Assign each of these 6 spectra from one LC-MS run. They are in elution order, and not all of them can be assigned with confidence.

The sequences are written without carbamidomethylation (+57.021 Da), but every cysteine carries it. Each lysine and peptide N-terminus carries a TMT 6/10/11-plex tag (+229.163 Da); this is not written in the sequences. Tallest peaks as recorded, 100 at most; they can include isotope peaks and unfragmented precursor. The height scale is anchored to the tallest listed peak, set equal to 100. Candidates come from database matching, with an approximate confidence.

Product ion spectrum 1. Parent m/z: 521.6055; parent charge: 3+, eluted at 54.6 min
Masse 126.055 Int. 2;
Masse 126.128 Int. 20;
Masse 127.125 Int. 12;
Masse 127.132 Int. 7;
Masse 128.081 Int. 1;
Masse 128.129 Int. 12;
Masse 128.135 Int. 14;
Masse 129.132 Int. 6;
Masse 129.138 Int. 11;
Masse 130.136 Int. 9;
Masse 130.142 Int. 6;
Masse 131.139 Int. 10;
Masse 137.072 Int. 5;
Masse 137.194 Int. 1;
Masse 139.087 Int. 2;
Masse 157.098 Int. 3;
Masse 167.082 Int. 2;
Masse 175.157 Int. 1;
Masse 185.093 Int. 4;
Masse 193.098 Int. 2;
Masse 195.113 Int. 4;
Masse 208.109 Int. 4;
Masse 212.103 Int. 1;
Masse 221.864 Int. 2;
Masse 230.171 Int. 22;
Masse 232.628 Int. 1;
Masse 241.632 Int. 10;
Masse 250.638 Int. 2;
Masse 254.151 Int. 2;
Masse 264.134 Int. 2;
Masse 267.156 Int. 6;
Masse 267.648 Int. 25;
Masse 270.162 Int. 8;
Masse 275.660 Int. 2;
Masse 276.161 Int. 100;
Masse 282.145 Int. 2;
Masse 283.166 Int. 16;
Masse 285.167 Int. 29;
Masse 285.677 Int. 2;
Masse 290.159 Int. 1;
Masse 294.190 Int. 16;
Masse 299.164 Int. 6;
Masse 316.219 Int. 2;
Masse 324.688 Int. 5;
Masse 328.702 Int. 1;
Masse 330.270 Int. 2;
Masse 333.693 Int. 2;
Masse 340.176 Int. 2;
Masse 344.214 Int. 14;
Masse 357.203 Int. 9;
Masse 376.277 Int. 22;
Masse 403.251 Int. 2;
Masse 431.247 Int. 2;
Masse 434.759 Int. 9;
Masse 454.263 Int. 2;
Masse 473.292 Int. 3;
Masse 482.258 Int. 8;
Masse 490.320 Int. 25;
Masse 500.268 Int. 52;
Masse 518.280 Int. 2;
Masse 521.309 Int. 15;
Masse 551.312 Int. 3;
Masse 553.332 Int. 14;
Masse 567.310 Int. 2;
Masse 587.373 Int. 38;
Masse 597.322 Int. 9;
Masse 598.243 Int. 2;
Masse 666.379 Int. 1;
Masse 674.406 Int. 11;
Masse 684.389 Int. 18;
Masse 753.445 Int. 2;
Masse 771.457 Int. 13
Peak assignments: 500.268 b3-98, 587.373 y3, 490.320 y2, 230.171 whole tag, 376.277 y1, 126.128 reporter, 294.190 y3(2+), 128.135 reporter, 344.214 b1, 771.457 y5, 128.129 reporter, 127.125 reporter, 674.406 y4, 129.138 reporter, 131.139 reporter, 130.136 reporter, 597.322 b4-98, 434.759 y6(2+), 127.132 reporter, 130.142 reporter, 129.132 reporter, 195.113 int(PP), 185.093 int(PS), 157.098 int(PS-28), 473.292 y2-17, 753.445 y5-18, 285.677 y3-17(2+), 316.219 a1, 403.251 a2, 167.082 int(PS-18), 282.145 int(PPS), 598.243 b3, 264.134 int(PPS-18), 431.247 b2, 328.702 y4-18(2+), 212.103 int(PN)
Best match: NSS(+79.97)PPPSPNK
ID confidence: 98%
Formula: C59[13C]8H110N15[15N]2O23P; Protein match: Plasma membrane calcium-transporting ATPase 1 (Atp2b1, G5E829); Organism: Mus musculus; Order not shown by the fragments: none

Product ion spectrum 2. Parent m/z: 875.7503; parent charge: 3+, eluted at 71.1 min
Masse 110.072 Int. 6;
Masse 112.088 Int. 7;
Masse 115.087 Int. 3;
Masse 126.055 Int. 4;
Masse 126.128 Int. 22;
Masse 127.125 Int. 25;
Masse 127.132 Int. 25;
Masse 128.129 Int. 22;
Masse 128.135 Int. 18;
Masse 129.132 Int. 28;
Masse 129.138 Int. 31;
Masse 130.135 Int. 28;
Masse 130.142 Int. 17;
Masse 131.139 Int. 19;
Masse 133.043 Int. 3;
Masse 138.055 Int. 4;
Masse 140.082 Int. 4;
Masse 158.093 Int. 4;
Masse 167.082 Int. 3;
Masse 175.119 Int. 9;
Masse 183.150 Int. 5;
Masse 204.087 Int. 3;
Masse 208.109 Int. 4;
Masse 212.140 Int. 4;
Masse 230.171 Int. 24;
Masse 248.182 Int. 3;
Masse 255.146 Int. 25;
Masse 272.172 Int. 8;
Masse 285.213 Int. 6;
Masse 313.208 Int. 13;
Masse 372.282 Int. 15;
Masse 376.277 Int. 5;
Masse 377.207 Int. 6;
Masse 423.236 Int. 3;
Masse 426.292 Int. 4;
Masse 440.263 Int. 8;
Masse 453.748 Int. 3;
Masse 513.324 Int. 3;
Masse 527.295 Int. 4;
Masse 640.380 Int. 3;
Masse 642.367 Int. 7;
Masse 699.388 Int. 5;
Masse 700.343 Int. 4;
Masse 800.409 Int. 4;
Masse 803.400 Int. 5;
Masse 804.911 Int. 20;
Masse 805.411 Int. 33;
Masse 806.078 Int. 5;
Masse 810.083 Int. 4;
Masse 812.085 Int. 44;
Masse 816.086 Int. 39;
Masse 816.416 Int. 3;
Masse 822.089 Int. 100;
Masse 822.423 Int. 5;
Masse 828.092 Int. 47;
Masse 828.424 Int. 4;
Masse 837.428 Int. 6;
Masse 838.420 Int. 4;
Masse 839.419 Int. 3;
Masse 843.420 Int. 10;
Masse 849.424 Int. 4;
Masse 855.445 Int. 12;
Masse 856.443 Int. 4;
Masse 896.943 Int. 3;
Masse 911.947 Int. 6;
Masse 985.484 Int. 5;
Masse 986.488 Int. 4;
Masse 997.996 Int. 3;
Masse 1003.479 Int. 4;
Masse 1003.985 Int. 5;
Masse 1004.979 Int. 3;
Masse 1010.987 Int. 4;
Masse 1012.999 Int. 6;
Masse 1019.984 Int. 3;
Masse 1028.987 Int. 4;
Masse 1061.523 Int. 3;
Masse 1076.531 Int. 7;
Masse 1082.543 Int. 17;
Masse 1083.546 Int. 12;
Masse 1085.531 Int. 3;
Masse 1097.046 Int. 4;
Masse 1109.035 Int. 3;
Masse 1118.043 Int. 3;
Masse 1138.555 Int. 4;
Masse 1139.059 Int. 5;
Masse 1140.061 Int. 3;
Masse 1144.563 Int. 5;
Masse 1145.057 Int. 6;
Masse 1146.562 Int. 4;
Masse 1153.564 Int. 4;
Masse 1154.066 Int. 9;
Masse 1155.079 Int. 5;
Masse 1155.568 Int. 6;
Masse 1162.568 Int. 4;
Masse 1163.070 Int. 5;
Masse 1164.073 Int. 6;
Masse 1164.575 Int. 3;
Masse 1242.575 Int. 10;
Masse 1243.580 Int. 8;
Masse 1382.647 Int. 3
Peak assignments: 805.411 y14(2+) 13C, 129.138 reporter, 129.132 reporter, 130.135 reporter, 127.132 reporter, 255.146 y2-17, 127.125 reporter, 230.171 whole tag, 128.129 reporter, 126.128 reporter, 804.911 y14(2+), 131.139 reporter, 128.135 reporter, 130.142 reporter, 1082.543 y10, 1083.546 y10 13C, 1242.575 y11, 175.119 y1, 1243.580 y11 13C, 440.263 y4, 272.172 y2, 112.088 Imm-R-17, 642.367 b4-64, 377.207 b1, 699.388 b5-64, 985.484 y9, 800.409 y7, 158.093 y1-17, 527.295 y5, 426.292 b2-64, 986.488 y9 13C, 423.236 y4-17, 640.380 y6, 133.043 Imm-C(cam), 513.324 b3-64
Best match: M(+15.99)ISEGSS(+79.97)PIRCPGQCLSPAPR
ID confidence: 70%
Next best: M(+15.99)ISEGS(+79.97)SPIRCPGQCLSPAPR (prob. 25%)
The peaks do not settle the modification site.
Protein match: C-Jun-amino-terminal kinase-interacting protein 2 (Mapk8ip2, Q9ERE9); Organism: Mus musculus

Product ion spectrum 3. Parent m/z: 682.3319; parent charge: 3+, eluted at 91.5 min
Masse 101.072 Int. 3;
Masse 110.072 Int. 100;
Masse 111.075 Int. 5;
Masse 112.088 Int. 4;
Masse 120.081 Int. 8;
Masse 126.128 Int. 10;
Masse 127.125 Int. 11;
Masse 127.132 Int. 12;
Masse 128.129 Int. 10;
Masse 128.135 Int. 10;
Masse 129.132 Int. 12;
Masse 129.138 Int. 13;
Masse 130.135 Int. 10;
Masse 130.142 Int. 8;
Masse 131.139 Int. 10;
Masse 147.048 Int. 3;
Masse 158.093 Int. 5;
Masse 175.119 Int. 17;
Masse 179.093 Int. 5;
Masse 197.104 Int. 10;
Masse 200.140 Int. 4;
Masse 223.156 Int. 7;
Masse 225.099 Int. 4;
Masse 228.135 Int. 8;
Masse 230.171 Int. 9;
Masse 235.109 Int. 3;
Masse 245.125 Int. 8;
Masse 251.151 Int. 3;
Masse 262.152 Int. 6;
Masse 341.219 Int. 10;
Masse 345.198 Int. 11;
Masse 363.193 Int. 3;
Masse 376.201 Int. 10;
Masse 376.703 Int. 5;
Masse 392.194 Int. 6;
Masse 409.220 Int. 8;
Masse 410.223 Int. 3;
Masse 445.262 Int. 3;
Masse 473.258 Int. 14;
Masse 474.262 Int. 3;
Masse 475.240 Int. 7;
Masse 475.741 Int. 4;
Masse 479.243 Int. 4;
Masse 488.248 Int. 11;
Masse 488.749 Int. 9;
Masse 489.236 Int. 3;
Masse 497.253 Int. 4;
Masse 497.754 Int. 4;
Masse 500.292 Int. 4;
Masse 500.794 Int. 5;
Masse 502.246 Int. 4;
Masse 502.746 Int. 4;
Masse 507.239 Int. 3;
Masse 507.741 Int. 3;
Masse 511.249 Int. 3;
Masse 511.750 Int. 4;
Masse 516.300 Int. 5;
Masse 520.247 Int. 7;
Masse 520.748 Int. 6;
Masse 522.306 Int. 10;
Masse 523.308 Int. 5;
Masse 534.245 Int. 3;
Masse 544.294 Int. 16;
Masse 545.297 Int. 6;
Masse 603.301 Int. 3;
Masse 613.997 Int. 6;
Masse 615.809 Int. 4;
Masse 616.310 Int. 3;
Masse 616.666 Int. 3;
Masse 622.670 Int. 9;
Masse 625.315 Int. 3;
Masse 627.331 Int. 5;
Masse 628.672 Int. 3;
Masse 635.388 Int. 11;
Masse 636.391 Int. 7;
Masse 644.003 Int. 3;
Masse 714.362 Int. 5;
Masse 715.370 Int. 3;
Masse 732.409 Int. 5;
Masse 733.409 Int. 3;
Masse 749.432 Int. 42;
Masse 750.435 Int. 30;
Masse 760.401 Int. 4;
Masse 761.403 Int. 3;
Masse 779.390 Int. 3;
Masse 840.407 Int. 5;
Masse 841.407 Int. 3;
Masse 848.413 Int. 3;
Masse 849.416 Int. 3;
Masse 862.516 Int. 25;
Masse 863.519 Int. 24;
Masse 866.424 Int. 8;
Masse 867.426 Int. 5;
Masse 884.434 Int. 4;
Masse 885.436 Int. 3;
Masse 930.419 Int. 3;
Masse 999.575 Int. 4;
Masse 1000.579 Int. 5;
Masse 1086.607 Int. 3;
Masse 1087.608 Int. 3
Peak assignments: 110.072 Imm-H, 749.432 y6, 750.435 y6 13C, 862.516 y7, 863.519 y7 13C, 175.119 y1, 544.294 b3, 473.258 b2, 129.138 reporter, 129.132 reporter, 127.132 reporter, 345.198 b1, 127.125 reporter, 635.388 y5, 522.306 y4, 197.104 int(SH-28), 130.135 reporter, 128.129 reporter, 131.139 reporter, 128.135 reporter, 341.219 int(INL), 126.128 reporter, 230.171 whole tag, 130.142 reporter, 228.135 int(IN), 409.220 y3, 120.081 Imm-F, 245.125 y2-17, 223.156 int(HI-28), 636.391 y5 13C, 545.297 b3 13C, 392.194 y3-17, 262.152 y2, 500.794 y8(2+) 13C, 158.093 y1-17, 111.075 Imm-H 13C, 732.409 y6-17, 523.308 y4 13C, 516.300 a3, 627.331 b4-18, 714.362 b5-98, 1000.579 y8 13C, 500.292 y8(2+), 225.099 int(SH), 200.140 int(IN-28), 999.575 y8, 112.088 Imm-R-17, 445.262 a2, 1087.608 y9 13C, 1086.607 y9, 410.223 y3 13C, 474.262 b2 13C, 251.151 int(HI), 715.370 b5-98 13C, 235.109 int(FS), 101.072 Imm-Q, 733.409 y6-17 13C
Best match: DQATS(+79.97)M(+15.99)SHINLLFSR
ID confidence: 80%
Next best: DQAT(+79.97)SM(+15.99)SHINLLFSR (prob. 10%); DQATSM(+15.99)S(+79.97)HINLLFSR (prob. 5%)
The peaks do not settle the modification site.
Protein match: Family with sequence similarity 171, member A1 (Fam171a1, A2ATK9); Organism: Mus musculus

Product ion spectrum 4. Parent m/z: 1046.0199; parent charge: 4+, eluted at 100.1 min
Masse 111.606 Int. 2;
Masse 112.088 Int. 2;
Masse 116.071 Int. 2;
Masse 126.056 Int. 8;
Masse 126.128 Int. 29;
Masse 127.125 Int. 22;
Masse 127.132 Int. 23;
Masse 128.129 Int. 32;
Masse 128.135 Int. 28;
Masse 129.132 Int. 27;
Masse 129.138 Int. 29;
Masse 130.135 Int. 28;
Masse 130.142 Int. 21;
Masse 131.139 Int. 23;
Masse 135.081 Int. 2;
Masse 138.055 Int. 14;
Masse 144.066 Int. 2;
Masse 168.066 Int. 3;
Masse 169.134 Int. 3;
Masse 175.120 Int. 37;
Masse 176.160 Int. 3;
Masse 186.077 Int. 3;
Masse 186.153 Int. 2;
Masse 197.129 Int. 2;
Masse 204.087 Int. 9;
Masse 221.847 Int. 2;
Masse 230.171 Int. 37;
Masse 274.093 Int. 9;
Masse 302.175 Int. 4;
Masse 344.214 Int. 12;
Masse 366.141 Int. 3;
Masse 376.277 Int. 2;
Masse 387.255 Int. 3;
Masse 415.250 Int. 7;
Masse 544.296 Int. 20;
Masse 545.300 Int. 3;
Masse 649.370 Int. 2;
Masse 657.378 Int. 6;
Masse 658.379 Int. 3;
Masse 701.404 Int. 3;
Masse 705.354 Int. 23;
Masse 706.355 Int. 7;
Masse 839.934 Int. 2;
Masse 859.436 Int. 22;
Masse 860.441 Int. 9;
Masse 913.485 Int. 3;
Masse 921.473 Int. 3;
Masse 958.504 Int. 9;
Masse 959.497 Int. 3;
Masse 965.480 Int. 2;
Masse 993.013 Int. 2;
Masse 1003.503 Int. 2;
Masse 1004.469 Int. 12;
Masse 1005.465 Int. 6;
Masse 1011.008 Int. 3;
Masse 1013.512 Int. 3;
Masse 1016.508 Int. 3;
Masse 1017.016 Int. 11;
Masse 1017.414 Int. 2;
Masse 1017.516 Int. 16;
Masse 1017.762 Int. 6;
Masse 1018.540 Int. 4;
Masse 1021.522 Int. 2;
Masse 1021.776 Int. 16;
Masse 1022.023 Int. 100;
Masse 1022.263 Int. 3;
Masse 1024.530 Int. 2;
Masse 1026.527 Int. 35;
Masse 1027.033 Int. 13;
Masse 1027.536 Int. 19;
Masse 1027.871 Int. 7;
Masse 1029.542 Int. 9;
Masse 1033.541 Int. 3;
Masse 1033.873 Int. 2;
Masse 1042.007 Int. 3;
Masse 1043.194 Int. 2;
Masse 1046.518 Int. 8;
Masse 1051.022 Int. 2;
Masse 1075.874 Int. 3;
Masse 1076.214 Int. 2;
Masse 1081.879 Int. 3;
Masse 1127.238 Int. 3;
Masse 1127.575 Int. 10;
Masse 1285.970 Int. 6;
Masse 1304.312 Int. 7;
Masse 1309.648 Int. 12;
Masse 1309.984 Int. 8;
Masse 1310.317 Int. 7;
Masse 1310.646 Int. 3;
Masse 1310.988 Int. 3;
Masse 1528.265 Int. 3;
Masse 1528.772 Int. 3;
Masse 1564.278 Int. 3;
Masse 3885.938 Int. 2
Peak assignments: 230.171 whole tag, 175.120 y1, 1026.527 b17-98(2+), 128.129 reporter, 129.138 reporter, 126.128 reporter, 128.135 reporter, 130.135 reporter, 129.132 reporter, 705.354 y7, 131.139 reporter, 127.132 reporter, 859.436 b6, 127.125 reporter, 130.142 reporter, 544.296 b3, 1027.536 b17-98(2+) 13C2, 1027.033 b17-98(2+) 13C, 344.214 b1, 1004.469 y10, 1029.542 b8, 860.441 b6 13C, 958.504 b7, 415.250 b2, 706.355 y7 13C, 1005.465 y10 13C, 657.378 b4, 1016.508 y18(2+), 658.379 b4 13C, 545.300 b3 13C, 387.255 a2, 1051.022 y19-98(2+), 1021.522 prec-98(4+), 112.088 Imm-R-17
Best match: NAEISDVAPVEETRELS(+79.97)PEQSTAGKPSDGSSALDR
ID confidence: 90%
Formula: C165[13C]8H285N46[15N]2O69P; Protein match: Guanine nucleotide-binding protein-like 3 (Gnl3, Q8CI11); Organism: Mus musculus; Order not shown by the fragments: S5-D6, P9-S17, P18-K25, P26-D28, G29-D34

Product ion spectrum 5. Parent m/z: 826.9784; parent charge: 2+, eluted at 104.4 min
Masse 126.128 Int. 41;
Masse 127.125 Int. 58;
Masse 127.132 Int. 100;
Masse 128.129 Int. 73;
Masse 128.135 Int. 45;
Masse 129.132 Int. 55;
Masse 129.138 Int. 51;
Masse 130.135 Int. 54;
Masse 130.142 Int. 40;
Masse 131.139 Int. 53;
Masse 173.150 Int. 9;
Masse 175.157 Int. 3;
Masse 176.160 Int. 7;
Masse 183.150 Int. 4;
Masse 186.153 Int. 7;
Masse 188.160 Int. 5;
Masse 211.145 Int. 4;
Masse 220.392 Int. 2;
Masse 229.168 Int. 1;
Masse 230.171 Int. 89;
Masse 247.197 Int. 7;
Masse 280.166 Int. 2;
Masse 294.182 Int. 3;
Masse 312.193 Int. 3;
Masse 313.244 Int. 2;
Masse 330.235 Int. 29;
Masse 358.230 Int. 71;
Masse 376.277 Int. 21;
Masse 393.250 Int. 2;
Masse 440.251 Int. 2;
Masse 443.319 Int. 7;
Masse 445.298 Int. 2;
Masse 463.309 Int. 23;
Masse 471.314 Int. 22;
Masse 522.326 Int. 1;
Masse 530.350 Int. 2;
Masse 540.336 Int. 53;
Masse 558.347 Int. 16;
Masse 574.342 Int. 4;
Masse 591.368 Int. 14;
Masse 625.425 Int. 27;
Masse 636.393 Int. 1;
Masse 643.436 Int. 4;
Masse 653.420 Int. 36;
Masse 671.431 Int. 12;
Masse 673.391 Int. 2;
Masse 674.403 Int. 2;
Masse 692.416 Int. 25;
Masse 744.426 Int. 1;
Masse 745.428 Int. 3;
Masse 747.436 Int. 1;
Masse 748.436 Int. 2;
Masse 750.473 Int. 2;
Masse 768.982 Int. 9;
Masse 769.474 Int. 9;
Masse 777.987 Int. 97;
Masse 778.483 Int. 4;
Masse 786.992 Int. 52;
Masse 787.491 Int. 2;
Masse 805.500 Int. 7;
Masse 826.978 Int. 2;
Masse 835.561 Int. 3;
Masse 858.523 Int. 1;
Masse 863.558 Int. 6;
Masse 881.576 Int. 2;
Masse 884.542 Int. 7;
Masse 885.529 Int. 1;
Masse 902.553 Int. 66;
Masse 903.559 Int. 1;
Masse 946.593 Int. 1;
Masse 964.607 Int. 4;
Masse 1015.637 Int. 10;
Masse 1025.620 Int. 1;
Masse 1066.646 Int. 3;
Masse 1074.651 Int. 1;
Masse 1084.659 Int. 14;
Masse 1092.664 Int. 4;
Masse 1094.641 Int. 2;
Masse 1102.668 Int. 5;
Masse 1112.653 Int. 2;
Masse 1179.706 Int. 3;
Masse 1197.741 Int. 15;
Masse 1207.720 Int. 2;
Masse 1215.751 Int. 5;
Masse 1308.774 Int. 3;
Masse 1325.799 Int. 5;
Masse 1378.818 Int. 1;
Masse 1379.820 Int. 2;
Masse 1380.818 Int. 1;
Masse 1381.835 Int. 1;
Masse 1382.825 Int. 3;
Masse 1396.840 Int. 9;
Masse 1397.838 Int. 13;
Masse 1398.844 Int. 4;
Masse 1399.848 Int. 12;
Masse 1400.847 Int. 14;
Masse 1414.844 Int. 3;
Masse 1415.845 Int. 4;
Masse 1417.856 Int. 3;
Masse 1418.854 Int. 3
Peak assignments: 127.132 reporter, 777.987 prec-98(2+), 230.171 whole tag, 128.129 reporter, 358.230 b1, 902.553 y6, 127.125 reporter, 129.132 reporter, 130.135 reporter, 540.336 b3-98, 131.139 reporter, 129.138 reporter, 128.135 reporter, 126.128 reporter, 130.142 reporter, 653.420 b4-98, 330.235 a1, 692.416 y4, 463.309 y2, 471.314 b2, 376.277 y1, 1197.741 y9-98, 591.368 y3, 1084.659 y8-98, 1015.637 y7, 805.500 y5, 884.542 y6-18, 443.319 a2, 863.558 b6-98, 964.607 b7-98, 211.145 int(LP), 574.342 y3-17, 1092.664 b8-98, 183.150 int(LP-28), 778.483 prec-98(2+) 13C, 312.193 int(PLT), 1179.706 b9-98, 294.182 int(PLT-18), 445.298 y2-18, 440.251 int(PLTQ), 674.403 y4-18, 750.473 b5-98, 826.978 prec(2+), 885.529 y6-17, 903.559 y6 13C
Best match: QLS(+79.97)LPLTQSK
ID confidence: 99%
Formula: C65[13C]8H128N15[15N]2O23P; Protein match: Myotubularin-related protein 12 (Mtmr12, Q80TA6); Organism: Mus musculus; Order not shown by the fragments: none

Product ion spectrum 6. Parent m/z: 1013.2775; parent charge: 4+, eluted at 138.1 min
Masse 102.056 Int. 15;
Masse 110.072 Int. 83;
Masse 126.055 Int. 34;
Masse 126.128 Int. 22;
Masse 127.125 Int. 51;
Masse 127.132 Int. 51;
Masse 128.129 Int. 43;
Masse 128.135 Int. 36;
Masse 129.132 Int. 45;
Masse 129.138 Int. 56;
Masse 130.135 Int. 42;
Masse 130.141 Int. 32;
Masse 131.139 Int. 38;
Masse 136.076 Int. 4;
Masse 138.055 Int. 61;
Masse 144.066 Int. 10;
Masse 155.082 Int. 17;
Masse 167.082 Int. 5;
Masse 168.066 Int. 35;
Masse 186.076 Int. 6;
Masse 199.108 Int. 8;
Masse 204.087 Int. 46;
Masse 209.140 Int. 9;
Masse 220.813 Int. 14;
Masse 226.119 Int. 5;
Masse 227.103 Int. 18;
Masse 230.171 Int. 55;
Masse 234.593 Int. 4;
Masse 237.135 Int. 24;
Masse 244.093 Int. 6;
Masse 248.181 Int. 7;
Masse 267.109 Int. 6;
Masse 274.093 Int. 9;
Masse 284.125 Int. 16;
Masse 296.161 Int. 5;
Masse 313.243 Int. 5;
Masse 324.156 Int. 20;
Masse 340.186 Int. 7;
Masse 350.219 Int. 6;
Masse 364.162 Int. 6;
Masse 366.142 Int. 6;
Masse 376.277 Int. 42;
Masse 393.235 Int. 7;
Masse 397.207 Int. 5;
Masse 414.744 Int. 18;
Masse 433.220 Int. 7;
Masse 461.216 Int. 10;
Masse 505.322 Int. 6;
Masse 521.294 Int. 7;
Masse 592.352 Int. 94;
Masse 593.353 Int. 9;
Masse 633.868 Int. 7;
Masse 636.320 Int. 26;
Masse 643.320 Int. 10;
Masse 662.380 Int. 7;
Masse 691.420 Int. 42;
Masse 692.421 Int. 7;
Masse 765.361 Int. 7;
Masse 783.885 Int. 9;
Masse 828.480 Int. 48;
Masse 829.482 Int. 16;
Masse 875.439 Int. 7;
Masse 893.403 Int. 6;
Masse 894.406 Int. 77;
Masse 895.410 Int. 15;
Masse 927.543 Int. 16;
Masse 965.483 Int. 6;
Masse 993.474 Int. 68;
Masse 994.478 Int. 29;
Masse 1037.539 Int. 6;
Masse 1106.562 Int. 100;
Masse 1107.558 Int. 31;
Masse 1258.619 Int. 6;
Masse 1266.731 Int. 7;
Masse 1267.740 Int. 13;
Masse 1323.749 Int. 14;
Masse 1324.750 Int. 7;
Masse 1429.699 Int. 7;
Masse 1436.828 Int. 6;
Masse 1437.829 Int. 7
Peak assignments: 1106.562 b7, 592.352 y3, 110.072 Imm-H, 894.406 b5, 993.474 b6, 129.138 reporter, 230.171 whole tag, 127.132 reporter, 127.125 reporter, 828.480 y5, 129.132 reporter, 128.129 reporter, 691.420 y4, 376.277 y1, 130.135 reporter, 131.139 reporter, 128.135 reporter, 130.141 reporter, 1107.558 b7 13C, 994.478 b6 13C, 636.320 b3, 237.135 int(VH), 126.128 reporter, 324.156 int(PPE), 227.103 int(PE), 414.744 y5(2+), 155.082 int(GP), 927.543 y6, 829.482 y5 13C, 284.125 int(GPE), 895.410 b5 13C, 102.056 Imm-E, 1323.749 y10, 461.216 int(PPEH), 209.140 int(VH-28), 783.885 b11(2+), 593.353 y3 13C, 199.108 int(PE-28), 521.294 b2, 340.186 int(PEL), 662.380 y10(2+), 1324.750 y10 13C, 633.868 y9(2+), 1437.829 y11 13C, 393.235 b1, 765.361 b4, 1429.699 b10, 692.421 y4 13C, 1266.731 y9, 244.093 int(QD), 1258.619 b20-98(2+), 364.162 int(PEH), 1436.828 y11, 505.322 y2, 965.483 a6, 350.219 int(LVH), 267.109 int(EH), 397.207 int(LGPE), 226.119 int(PQ), 136.076 Imm-Y
Best match: YQDEEVLPPEHIS(+79.97)PQVTNEVLGPELVHVSEK
ID confidence: 85%
Next best: YQDEEVLPPEHISPQVT(+79.97)NEVLGPELVHVSEK (prob. 10%)
The peaks do not settle the modification site.
Formula: C172[13C]8H284N41[15N]2O60P; Protein match: Disks large homolog 1 (Dlg1, Q811D0); Organism: Mus musculus; Order not shown by the fragments: P8-E10, I12-V20, P23-L25

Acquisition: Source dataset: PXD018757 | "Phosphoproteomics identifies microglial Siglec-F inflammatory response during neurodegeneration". The sample under study is from Mus musculus. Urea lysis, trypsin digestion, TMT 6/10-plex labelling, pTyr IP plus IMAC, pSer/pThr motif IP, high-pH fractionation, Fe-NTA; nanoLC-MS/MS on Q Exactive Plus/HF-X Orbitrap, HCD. Recorded for this sample: method: TMT labelled, phosphopeptide enrichment, LC-MS/MS. enzyme=trypsin. The fragmentation method was HCD.